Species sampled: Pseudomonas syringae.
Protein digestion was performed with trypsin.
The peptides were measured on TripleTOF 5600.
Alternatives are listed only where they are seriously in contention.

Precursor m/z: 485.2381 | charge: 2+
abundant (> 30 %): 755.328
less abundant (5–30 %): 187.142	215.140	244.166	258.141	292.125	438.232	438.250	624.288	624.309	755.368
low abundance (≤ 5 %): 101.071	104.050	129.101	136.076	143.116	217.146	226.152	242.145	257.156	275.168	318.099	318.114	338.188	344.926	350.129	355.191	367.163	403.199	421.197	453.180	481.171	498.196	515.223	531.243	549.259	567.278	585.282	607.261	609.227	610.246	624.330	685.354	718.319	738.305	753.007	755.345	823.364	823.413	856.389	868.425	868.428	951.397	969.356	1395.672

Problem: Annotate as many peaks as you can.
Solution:
Q immonium	101.071
M immonium	104.050
y1-H2O	129.101
Y immonium	136.076
a2	187.142
b2	215.140
y2-NH3	258.141
y2	275.168
MGE internal	318.114
b4	403.199
y3	438.232
y4-H2O	549.259
y4	567.278
y5-NH3	607.261
y5	624.309
y6-NH3	738.305
y6	755.345
b7	823.364
y7	868.425

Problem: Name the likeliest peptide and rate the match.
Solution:
- TLMGEYQK	99%

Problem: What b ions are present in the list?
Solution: b2, b4 and b7.

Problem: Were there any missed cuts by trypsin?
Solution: The peptide contains none.

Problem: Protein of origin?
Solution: H-NS histone (IV01_05135, A0A085VP79), residues 42 to 49 (not unique: other genes encoding it, 2).